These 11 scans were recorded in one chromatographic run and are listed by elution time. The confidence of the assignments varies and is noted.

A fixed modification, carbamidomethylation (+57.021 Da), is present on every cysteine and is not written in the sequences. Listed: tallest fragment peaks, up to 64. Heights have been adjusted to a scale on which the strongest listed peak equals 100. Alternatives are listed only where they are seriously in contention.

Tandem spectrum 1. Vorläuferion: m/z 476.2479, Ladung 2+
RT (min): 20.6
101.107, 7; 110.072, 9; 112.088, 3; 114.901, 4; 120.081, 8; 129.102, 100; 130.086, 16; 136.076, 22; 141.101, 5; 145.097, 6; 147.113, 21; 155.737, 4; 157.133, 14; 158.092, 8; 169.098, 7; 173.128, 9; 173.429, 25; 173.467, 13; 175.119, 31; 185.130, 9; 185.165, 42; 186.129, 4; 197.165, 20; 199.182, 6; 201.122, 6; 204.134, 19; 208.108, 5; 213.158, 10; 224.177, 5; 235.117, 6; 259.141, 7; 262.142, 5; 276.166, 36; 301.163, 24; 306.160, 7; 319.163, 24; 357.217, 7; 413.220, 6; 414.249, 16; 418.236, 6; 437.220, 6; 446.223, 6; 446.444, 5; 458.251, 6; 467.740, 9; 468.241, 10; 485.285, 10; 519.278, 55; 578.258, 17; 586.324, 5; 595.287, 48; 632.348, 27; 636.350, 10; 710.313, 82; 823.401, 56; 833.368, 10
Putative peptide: KIDW(kyn)ETR
Chance of being right: 90%
Other possibilities: none
Backbone bonds with an ion: 5 of 6
Fragment annotation: 710.313 = y5 | 823.401 = y6 | 595.287 = y4 | 276.166 = y2 | 175.119 = y1 | 578.258 = y4-NH3 | 468.241 = parent-NH3++ M+1 | 467.740 = parent-NH3++ | 158.092 = y1-NH3 | 259.141 = y2-NH3 | 101.107 = a1 | 357.217 = b3 | 224.177 = b2-H2O | 112.088 = imm R-NH3

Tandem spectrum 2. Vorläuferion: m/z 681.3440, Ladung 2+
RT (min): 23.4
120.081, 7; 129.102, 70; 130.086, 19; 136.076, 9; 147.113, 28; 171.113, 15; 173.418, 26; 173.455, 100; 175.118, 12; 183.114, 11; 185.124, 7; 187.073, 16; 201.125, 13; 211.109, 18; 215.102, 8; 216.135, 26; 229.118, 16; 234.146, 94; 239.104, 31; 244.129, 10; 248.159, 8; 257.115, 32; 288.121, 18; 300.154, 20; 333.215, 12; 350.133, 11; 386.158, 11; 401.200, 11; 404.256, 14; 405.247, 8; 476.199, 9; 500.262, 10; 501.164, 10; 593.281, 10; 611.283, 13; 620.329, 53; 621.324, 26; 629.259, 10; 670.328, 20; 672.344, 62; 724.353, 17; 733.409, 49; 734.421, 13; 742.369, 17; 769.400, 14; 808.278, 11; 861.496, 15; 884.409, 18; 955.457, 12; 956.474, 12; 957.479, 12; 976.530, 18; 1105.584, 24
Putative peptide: (ac)-VDEDKISEAVSK
Chance of being right: 90%
Other possibilities: none
Backbone bonds with an ion: 9 of 11
Fragment annotation: 234.146 = y2 | 129.102 = y1-H2O | 672.344 = parent-H2O++ | 620.329 = y6 | 733.409 = y7 | 257.115 = b2 | 239.104 = b2-H2O | 147.113 = y1 | 216.135 = y2-H2O | 1105.584 = y10 | 130.086 = y1-NH3 | 288.121 = int SEA | 976.530 = y9 | 742.369 = b6 | 724.353 = b6-H2O | 229.118 = a2 | 171.113 = int AV | 861.496 = y8 | 404.256 = y4 | 201.125 = int IS | 333.215 = y3 | 386.158 = b3 | 183.114 = int IS-H2O | 244.129 = int DK

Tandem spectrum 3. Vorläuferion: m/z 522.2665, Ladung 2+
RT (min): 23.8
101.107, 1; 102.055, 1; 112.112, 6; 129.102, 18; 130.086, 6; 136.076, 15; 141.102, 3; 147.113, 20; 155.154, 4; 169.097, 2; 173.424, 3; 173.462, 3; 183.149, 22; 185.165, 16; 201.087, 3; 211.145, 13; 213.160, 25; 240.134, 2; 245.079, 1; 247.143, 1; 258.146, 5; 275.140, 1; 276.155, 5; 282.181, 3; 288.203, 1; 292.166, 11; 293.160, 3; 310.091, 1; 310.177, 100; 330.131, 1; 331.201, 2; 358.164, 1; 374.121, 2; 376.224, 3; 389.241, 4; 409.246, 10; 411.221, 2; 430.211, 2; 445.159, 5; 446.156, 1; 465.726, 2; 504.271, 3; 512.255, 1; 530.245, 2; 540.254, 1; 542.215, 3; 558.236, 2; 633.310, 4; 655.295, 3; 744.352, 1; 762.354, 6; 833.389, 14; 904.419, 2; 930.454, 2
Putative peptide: (+26)-LAAEEDIEK
Chance of being right: 80%
Other possibilities: none
Fragment annotation: 183.149 = a2 | 147.113 = y1 | 129.102 = y1-H2O | 833.389 = y7 | 211.145 = b2 | 112.112 = a1 | 762.354 = y6 | 130.086 = y1-NH3 | 445.159 = int AEED | 258.146 = y2-H2O | 276.155 = y2 | 389.241 = y3 | 633.310 = y5 | 655.295 = b6 | 282.181 = b3 | 504.271 = y4 | 374.121 = int EED | 904.419 = y8 | 411.221 = b4 | 358.164 = int EDI | 102.055 = imm E | 101.107 = imm K | 330.131 = int AEE

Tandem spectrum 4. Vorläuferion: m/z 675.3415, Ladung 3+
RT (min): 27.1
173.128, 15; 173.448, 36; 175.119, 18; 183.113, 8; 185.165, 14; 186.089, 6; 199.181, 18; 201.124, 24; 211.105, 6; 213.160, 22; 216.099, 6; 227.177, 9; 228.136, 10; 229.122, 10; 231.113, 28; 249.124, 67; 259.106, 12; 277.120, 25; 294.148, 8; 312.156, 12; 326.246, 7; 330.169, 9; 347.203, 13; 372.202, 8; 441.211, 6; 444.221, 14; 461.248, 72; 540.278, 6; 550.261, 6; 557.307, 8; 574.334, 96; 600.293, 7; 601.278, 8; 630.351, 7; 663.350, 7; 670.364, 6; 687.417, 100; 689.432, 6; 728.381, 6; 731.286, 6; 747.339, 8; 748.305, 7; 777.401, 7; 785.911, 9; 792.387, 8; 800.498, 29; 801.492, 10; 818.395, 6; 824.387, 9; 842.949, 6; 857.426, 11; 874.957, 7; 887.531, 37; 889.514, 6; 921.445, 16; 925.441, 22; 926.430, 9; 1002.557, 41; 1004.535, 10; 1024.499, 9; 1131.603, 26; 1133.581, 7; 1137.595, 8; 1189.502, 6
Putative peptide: EFLNNM(ox)KEN(deam)SILINTAR
Chance of being right: 99%
Other possibilities: none
Backbone bonds with an ion: 11 of 16
Fragment annotation: 687.417 = y6 | 574.334 = y5 | 461.248 = y4 | 249.124 = a2 | 1002.557 = y9 | 887.531 = y8 | 800.498 = y7 | 1131.603 = y10 | 277.120 = b2 | 201.124 = int SI | 199.181 = int IL-CO | 175.119 = y1 | 173.128 = int SI-CO | 444.221 = y4-NH3 | 347.203 = y3 | 259.106 = b2-H2O | 228.136 = int LN | 227.177 = int IL | 557.307 = y5-NH3 | 183.113 = int SI-H2O | 748.305 = b6-NH3 | 630.351 = y11++ | 216.099 = int NT

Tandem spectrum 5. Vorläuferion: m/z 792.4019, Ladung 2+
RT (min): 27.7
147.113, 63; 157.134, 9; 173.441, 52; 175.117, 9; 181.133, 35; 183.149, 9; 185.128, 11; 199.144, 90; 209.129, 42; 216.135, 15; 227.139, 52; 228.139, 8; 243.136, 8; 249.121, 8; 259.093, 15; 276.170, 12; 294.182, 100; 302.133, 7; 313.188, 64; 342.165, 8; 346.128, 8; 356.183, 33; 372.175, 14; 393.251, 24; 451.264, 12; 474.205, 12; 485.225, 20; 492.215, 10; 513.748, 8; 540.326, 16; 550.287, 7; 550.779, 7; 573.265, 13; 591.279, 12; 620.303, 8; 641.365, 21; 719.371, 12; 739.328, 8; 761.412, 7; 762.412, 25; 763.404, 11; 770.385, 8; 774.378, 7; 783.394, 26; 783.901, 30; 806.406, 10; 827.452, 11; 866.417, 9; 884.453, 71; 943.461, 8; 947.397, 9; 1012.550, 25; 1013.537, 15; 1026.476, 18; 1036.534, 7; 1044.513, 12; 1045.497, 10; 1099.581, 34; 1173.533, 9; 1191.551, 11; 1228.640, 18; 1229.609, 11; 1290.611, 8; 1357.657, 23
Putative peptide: (ac)-ALEESKGGETFVFK
Chance of being right: 85%
Other possibilities: none
Backbone bonds with an ion: 10 of 13
Fragment annotation: 294.182 = y2 | 199.144 = a2 | 884.453 = y8 | 147.113 = y1 | 227.139 = b2 | 209.129 = b2-H2O | 1099.581 = y10 | 356.183 = b3 | 783.901 = parent-NH3++ | 783.394 = parent-H2O++ | 1012.550 = y9 | 393.251 = y3 | 1357.657 = y12 | 641.365 = y5 | 485.225 = b4 | 1228.640 = y11 | 1026.476 = b10-H2O | 540.326 = y4 | 216.135 = int SK | 259.093 = int EE | 372.175 = int LEE | 276.170 = y2-H2O | 1191.551 = b11 | 1173.533 = b11-H2O | 1290.611 = b12 | 243.136 = int LE | 513.748 = b10-H2O++ | 346.128 = int EES | 550.287 = y10++

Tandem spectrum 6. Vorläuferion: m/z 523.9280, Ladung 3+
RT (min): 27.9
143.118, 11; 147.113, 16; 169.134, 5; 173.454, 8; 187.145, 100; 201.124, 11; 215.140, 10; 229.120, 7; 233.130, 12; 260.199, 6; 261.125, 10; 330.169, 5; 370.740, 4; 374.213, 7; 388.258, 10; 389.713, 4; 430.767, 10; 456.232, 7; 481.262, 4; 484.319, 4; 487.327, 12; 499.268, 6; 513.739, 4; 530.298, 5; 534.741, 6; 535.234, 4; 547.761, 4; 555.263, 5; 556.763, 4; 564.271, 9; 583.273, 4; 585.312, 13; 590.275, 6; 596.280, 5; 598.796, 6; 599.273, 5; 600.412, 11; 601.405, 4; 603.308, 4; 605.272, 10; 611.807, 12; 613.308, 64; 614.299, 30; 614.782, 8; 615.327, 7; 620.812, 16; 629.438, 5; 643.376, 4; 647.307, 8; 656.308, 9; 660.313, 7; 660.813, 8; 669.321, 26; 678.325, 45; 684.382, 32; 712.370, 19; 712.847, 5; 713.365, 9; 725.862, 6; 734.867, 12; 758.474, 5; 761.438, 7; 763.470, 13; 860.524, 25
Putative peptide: TLDLTDDEKQILK plus a calcium ion in place of two protons (+37.947 Da), site not determined
Chance of being right: 90%
Other possibilities: none
Fragment annotation: 187.145 = y3++ | 678.325 = y11++ | 669.321 = y11-H2O++ | 620.812 = y10++ | 147.113 = y1 | 734.867 = y12++ | 611.807 = y10-H2O++ | 215.140 = b2 | 564.271 = y9++ | 456.232 = y7++ | 260.199 = y2 | 725.862 = y12-H2O++ | 629.438 = y5 | 555.263 = y9-H2O++ | 330.169 = b3 | 758.474 = y6 | 370.740 = y6-H2O++ | 513.739 = y8++ | 484.319 = y4-NH3

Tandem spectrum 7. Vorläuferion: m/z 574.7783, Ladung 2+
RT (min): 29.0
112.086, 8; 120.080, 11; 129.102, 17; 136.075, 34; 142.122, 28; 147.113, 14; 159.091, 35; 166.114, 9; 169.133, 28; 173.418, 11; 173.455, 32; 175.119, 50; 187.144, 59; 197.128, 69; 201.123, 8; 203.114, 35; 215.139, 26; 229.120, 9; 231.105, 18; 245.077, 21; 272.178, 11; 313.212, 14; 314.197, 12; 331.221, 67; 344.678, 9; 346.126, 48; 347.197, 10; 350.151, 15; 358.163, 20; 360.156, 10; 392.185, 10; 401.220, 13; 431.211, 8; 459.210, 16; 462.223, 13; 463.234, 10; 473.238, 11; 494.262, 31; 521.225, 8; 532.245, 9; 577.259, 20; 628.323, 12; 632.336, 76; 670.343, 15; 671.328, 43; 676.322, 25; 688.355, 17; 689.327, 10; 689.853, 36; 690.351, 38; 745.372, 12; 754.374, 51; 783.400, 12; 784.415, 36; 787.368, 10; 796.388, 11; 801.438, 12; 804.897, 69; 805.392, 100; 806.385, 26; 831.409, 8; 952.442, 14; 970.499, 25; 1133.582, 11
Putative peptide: (+26)-LGFEVDDAEK
Chance of being right: 35%
Other possibilities: none
Fragment annotation: 197.128 = b2 | 169.133 = a2 | 676.322 = y6 | 577.259 = y5 | 129.102 = y1-H2O | 952.442 = y8 | 147.113 = y1 | 462.223 = y4 | 120.080 = imm F | 473.238 = b4 | 787.368 = y7-H2O | 347.197 = y3

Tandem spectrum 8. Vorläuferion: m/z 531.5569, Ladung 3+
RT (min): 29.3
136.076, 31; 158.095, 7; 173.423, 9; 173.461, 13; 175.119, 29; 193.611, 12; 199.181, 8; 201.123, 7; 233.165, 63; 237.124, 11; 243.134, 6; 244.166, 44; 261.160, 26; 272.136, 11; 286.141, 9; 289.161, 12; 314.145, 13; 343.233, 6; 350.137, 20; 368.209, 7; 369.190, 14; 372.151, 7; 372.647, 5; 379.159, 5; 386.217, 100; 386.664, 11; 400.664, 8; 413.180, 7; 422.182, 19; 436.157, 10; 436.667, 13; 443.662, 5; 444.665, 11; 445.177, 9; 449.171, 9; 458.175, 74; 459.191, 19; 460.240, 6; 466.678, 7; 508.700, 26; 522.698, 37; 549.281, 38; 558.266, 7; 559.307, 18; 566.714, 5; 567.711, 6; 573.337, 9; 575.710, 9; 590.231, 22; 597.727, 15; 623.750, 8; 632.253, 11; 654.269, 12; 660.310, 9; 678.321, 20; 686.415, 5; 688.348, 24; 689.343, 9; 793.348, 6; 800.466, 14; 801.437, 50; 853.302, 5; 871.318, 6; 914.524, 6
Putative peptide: GDIIFDTDEYPNR + a calcium ion in place of two protons (+37.947 Da) (site open)
Chance of being right: 90%
Other possibilities: none
Fragment annotation: 386.217 = y3 | 549.281 = y4 | 136.076 = imm Y | 175.119 = y1 | 678.321 = y5 | 597.727 = y9++ | 369.190 = y3-NH3 | 289.161 = y2 | 654.269 = y10++ | 193.611 = y3++ | 272.136 = y2-NH3 | 660.310 = y5-H2O | 286.141 = b3 | 158.095 = y1-NH3 | 793.348 = y6

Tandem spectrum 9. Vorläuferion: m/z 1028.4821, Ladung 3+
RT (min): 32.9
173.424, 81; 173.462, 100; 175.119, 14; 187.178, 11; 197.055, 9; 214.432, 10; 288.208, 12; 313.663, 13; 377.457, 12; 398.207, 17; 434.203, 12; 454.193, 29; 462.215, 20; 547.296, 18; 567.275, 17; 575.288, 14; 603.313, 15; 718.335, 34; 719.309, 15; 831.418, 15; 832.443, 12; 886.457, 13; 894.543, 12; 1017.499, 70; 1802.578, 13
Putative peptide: SGGM(ox)LIPKDWDYNSGTNNVWLDADELR isolated at M+1
Chance of being right: 85%
Other possibilities: none
Backbone bonds with an ion: 7 of 26
Fragment annotation: 1017.499 = y8 | 718.335 = y6 | 547.296 = a6 | 398.207 = b5-CH4SO | 831.418 = y7 | 603.313 = y5 | 175.119 = y1 | 575.288 = b6 | 288.208 = y2

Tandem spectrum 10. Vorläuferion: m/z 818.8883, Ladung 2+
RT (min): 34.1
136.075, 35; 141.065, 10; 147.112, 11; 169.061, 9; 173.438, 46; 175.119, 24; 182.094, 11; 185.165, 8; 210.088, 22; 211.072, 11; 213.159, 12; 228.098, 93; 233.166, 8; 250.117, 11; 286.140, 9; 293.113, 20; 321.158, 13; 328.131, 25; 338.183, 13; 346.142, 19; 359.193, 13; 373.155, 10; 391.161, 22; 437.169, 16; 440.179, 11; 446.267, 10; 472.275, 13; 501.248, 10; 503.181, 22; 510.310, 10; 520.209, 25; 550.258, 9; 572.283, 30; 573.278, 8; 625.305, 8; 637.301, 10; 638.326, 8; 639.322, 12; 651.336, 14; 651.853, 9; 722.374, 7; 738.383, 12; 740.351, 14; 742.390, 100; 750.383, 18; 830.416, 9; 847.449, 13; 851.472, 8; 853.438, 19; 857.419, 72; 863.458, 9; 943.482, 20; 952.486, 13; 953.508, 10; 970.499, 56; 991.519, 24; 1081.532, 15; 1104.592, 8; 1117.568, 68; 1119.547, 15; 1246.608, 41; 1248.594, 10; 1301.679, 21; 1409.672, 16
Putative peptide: (ac)-ANYEFIDGIAYYR
Chance of being right: 70%
Other possibilities: none
Fragment annotation: 742.390 = y6 | 228.098 = b2 | 857.419 = y7 | 1117.568 = y9 | 970.499 = y8 | 1246.608 = y10 | 136.075 = imm Y | 572.283 = y4 | 520.209 = b4 | 175.119 = y1 | 391.161 = b3 | 210.088 = b2-H2O | 503.181 = b4-NH3 | 293.113 = int YE | 1409.672 = y11 | 321.158 = y2-NH3 | 952.486 = y8-H2O | 338.183 = y2 | 211.072 = b2-NH3 | 440.179 = int YEF | 501.248 = y3 | 373.155 = b3-H2O | 286.140 = int IDG

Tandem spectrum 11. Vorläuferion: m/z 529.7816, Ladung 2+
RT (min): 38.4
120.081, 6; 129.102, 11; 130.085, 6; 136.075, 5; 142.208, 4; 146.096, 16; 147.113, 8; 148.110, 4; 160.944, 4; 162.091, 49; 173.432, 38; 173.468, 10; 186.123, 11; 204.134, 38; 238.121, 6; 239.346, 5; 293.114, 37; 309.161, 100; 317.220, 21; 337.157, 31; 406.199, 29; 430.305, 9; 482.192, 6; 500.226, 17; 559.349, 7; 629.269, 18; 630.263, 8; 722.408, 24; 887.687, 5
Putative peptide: (+26)-FYYEIIGK
Chance of being right: 90%
Other possibilities: none
Backbone bonds with an ion: 6 of 7
Fragment annotation: 309.161 = a2 | 204.134 = y2 | 293.114 = int YE | 337.157 = b2 | 406.199 = int YEI | 722.408 = y6 | 317.220 = y3 | 629.269 = b4 | 500.226 = b3 | 146.096 = a1 | 186.123 = y2-H2O | 129.102 = y1-H2O | 430.305 = y4 | 147.113 = y1 | 559.349 = y5 | 130.085 = y1-NH3 | 120.081 = imm F | 136.075 = imm Y

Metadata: The sample comes from Fusobacterium nucleatum subsp. nucleatum ATCC 23726. The sample: strain: ATCC 23726. Enzyme used for proteolysis: trypsin. Fragmentation: HCD; instrument: Orbitrap Fusion.